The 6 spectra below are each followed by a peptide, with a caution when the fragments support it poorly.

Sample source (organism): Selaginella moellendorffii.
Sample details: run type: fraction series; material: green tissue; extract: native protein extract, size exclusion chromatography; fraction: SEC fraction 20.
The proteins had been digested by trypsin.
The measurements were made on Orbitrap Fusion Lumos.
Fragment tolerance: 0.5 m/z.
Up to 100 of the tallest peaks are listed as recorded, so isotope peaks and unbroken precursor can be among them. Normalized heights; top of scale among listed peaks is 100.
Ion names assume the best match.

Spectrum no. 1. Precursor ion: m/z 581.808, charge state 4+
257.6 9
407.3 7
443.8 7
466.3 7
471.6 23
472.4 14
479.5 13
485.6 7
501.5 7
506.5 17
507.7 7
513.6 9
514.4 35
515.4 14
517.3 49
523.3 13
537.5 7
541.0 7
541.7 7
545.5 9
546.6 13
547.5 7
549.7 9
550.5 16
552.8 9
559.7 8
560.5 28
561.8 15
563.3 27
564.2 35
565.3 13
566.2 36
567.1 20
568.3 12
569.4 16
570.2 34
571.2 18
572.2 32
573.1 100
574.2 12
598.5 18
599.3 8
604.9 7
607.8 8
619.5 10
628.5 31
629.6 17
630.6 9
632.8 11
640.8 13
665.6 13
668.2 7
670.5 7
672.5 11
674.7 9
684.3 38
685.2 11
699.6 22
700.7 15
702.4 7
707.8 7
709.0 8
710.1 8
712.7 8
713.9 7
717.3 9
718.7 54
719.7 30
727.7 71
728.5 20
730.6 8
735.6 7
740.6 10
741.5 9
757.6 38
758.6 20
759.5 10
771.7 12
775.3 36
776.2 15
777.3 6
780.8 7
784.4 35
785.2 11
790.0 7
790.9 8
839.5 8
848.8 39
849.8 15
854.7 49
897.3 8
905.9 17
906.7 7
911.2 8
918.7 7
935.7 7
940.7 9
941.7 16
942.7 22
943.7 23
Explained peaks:
- 514.4: y4
- 628.5: y5 +N
- 757.6: y6 +E
- 572.2: y14^3+
- 619.5: b11^2+
- 684.3: b12^2+ +E
- 727.7: b13^2+ +S
- 784.4: b14^2+ +I
- 848.8: b15^2+ +E
- 905.9: b16^2+ +N
- 718.7: b13-H2O^2+
- 515.4: y4 M+1
- 758.6: y6 M+1
Interpretation: RIVGIAHVEDFESIENPELR via the M+1 peak, highly likely

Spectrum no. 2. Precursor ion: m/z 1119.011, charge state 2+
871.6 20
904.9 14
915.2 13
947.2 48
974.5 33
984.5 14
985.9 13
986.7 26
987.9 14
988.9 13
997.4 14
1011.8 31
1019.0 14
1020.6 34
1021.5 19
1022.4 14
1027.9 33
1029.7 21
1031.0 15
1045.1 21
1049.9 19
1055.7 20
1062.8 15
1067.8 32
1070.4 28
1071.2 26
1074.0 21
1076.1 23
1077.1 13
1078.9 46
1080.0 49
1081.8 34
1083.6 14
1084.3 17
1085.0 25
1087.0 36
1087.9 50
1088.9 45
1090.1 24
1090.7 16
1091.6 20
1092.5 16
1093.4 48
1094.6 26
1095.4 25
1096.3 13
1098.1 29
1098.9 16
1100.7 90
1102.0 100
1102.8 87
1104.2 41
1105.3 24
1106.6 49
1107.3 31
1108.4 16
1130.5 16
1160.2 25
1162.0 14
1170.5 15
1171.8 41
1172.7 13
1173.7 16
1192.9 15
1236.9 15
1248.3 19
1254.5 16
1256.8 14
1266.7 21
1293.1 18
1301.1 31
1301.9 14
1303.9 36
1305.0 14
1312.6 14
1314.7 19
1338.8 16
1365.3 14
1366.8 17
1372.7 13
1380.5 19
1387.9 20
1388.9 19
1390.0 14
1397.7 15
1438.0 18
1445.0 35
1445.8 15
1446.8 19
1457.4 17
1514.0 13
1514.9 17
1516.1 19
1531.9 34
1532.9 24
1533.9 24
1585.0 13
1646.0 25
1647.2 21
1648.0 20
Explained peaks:
- 871.6: y7
- 986.7: y8 +D
- 1100.7: y9 +N
- 1171.8: y10 +A
- 1387.9: y12 +SE
- 1445.0: y13 +G
- 1531.9: y14 +S
- 1646.0: y15 +N
- 1366.8: b13
- 1514.0: b14 +M(ox)
- 1585.0: b15 +A
- 987.9: y8 M+1
- 1172.7: y10 M+1
- 1388.9: y12 M+1
- 1445.8: y13 M+1
- 1532.9: y14 M+1
- 1647.2: y15 M+1
Interpretation: VVFFVNSGSEANDM(ox)AM(diox)LMAR, less likely; VVFFVNSGSEANDM(ox)AMLM(diox)AR, less likely; VVFFVNSGSEANDMAM(diox)LM(ox)AR, less likely
Localization is not certain.

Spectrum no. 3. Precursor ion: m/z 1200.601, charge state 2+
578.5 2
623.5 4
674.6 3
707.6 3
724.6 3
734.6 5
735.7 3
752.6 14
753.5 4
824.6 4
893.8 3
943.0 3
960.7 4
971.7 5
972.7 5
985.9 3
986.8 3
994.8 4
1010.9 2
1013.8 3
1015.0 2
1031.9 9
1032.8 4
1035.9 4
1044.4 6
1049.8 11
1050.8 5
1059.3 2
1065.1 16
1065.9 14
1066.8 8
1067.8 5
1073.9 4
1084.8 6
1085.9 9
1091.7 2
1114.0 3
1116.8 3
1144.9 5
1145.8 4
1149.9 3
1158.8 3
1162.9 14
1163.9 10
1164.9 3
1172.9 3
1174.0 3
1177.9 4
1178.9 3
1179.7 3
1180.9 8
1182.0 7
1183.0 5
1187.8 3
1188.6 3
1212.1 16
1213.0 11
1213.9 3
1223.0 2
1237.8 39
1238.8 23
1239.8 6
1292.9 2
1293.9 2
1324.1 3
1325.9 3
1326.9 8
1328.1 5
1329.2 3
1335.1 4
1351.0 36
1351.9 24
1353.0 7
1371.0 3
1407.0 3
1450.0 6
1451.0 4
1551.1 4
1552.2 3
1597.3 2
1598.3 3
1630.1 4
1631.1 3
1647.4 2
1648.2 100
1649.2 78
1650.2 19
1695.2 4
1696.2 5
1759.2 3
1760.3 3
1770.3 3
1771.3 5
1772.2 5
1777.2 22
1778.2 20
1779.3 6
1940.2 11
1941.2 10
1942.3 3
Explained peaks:
- 893.8: y7
- 994.8: y8 +T
- 1065.9: y9 +A
- 1180.9: y10 +D
- 1237.8: y11 +G
- 1351.0: y12 +L
- 1450.0: y13 +V
- 1551.1: y14 +T
- 1648.2: y15 +P
- 824.6: y15^2+
- 1777.2: y16 +E
- 1940.2: y17 +Y
- 623.5: b6
- 752.6: b7 +E
- 1049.8: b10 +PTV
- 1162.9: b11 +L
- 1630.1: y15-H2O
- 1759.2: y16-H2O
- 734.6: b7-H2O
- 1031.9: b10-H2O
- 1144.9: b11-H2O
- 724.6: a7
- 753.5: b7 M+1
- 1032.8: b10-H2O M+1
- 1050.8: b10 M+1
- 1066.8: y9 M+1
- 1145.8: b11-H2O M+1
- 1163.9: b11 M+1
- 1182.0: y10 M+1
- 1238.8: y11 M+1
- 1351.9: y12 M+1
- 1451.0: y13 M+1
- 1552.2: y14 M+1
- 1649.2: y15 M+1
- 1760.3: y16-H2O M+1
- 1778.2: y16 M+1
- 1941.2: y17 M+1
Interpretation: LGAAFYEPTVLGDATEEMLIMK via the M+1 peak, almost certain

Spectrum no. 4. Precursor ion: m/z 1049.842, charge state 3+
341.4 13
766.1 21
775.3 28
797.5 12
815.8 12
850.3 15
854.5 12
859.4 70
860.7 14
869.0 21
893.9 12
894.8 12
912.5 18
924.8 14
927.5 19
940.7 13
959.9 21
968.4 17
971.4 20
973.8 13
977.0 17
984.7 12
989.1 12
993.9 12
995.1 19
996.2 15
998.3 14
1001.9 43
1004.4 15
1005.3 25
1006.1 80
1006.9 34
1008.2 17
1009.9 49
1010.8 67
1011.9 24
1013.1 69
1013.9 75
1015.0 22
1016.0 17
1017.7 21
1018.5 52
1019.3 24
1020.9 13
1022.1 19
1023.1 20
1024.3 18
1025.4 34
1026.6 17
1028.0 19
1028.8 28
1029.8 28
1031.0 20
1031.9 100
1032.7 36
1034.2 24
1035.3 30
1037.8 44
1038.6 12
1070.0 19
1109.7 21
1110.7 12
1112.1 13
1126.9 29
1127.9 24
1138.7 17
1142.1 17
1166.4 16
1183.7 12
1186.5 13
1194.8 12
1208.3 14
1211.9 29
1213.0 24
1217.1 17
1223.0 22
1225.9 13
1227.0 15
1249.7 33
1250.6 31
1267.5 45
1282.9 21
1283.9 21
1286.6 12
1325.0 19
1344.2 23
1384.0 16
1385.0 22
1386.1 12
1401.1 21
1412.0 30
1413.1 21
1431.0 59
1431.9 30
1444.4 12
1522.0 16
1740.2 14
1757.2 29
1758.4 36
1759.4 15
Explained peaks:
- 1009.9: y10
- 1211.9: y12 +SD
- 1325.0: y13 +L
- 1412.0: y14 +S
- 775.3: y15^2+ +H
- 859.4: y17^2+ +PA
- 1010.8: y20^2+ +STD
- 1166.4: y23^2+ +LVV
- 1217.1: y24^2+ +T
- 1267.5: y25^2+ +T
- 1028.8: b10
- 1431.0: b14
- 1286.6: b25^2+
- 1194.8: y12-NH3
- 959.9: b19-H2O^2+
- 1213.0: y12 M+1
- 1413.1: y14 M+1
- 1431.9: b14 M+1
Interpretation: FANSGHTTLVVSTDPAHSLSDSFAQDLSGGK via the M+1 peak, more likely than not; FANSGHTTLVVSTDPAHSLSDSFAQ(deam)DLSGGK, less likely; FAN(deam)SGHTTLVVSTDPAHSLSDSFAQDLSGGK, less likely
The extra dalton could be deamidation or an isotope peak.

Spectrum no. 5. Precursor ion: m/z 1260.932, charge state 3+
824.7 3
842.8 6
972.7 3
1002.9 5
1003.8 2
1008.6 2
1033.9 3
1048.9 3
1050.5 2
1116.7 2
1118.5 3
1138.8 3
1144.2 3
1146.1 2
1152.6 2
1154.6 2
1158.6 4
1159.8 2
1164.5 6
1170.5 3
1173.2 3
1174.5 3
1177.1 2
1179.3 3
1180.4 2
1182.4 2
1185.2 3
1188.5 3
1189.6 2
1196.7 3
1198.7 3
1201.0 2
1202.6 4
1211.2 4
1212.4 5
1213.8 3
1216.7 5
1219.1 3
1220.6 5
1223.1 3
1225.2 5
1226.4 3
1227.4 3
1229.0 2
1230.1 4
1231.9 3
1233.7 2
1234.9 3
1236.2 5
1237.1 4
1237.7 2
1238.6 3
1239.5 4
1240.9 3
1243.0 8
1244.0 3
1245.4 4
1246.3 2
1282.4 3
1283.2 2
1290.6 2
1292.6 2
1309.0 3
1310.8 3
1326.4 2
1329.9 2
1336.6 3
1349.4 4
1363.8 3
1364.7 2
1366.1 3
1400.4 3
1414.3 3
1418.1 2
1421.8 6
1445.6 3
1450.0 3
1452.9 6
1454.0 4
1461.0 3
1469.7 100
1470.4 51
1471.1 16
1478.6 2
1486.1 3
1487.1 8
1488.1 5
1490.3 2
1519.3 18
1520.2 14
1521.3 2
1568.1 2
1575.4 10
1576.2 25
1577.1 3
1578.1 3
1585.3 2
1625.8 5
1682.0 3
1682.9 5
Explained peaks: no assignments
Interpretation: none found

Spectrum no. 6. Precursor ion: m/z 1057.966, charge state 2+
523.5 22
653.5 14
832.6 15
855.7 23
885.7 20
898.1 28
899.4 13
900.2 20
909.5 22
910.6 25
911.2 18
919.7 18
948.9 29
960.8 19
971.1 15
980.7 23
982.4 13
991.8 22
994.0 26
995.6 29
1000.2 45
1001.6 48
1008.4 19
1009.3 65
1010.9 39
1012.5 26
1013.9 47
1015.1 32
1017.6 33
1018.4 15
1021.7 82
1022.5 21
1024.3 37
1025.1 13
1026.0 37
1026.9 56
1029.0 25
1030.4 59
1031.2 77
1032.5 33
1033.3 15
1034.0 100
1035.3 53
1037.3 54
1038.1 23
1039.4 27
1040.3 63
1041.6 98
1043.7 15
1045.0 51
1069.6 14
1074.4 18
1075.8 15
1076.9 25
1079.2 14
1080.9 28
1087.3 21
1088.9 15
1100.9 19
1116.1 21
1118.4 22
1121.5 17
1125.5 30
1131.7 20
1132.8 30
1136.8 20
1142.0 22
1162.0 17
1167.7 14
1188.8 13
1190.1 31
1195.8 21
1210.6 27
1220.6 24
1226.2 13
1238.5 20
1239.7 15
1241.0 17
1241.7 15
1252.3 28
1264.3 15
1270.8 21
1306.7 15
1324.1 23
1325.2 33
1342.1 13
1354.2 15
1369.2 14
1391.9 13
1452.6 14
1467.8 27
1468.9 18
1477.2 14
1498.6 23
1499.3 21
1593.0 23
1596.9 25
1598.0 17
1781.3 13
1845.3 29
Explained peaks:
- 523.5: y4
- 909.5: y7 +QEE
- 1238.5: y10 +EEA
- 855.7: y14^2+
- 919.7: y15^2+ +Q
- 1118.4: b9-NH3
Interpretation: YNQLETQEEAQEETGW(diox)K, less likely